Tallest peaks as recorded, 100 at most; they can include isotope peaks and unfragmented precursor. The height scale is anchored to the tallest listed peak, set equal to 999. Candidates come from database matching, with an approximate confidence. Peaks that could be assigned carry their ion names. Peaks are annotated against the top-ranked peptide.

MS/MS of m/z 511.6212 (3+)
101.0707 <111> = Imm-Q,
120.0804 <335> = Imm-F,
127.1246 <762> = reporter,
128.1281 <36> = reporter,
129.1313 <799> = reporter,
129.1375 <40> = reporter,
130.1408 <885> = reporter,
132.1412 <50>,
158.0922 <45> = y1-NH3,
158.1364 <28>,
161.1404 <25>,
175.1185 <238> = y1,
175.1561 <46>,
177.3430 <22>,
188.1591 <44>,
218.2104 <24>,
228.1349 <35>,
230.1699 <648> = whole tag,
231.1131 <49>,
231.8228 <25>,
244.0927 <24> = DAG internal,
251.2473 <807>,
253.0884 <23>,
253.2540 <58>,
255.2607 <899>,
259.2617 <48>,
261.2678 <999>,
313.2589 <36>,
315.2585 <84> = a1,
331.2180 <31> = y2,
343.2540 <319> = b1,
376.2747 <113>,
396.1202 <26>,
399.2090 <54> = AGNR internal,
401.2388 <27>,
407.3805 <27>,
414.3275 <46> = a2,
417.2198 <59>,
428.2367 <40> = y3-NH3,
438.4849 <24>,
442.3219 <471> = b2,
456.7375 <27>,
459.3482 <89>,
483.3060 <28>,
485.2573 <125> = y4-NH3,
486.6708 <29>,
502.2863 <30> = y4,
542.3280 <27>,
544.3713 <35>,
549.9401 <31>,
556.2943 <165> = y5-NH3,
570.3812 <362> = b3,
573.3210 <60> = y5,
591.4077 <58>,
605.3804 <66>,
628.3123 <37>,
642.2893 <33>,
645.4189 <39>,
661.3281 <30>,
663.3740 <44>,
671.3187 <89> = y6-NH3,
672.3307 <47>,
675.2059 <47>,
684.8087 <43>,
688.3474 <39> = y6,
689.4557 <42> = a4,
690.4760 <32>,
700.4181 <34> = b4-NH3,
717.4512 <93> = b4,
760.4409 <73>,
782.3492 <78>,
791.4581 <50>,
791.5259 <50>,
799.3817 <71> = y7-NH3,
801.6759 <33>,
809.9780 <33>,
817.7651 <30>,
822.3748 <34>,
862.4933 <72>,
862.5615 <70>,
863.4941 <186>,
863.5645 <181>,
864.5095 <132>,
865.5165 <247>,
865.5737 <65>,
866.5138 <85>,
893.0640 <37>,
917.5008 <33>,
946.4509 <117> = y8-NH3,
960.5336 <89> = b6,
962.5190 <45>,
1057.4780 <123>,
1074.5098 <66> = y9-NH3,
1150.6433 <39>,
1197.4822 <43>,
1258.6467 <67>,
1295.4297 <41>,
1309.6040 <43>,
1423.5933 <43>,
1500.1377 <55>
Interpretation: [+229.1629]-LVQFQDAGNRR (confident)
Mods: a TMT 6/10/11-plex tag on the N-terminus | Precursor error: -0.3 ppm | Explained intensity: 50% | Protein match: Fumarylacetoacetase-like C-terminal domain-containing protein (MGAL_10B070007, A0A8B6EHT6) | Location: 3-13 | Species: Mytilus galloprovincialis | Observed mass: 1531.842 Da

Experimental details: Organism(s): Mytilus galloprovincialis. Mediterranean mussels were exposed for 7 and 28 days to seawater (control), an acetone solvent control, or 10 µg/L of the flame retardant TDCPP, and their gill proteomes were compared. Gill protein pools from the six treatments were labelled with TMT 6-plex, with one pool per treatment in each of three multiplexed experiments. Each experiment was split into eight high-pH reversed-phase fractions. Sample conditions: run type: fraction series; material: gills; mixed conditions: control, solvent control (acetone) and TDCPP 10 µg/L at 7 and 28 days; extract: high pH reversed-phase peptide fraction; fraction: fraction 7. Protein cleavage by trypsin. Source instrument: LTQ Orbitrap Elite.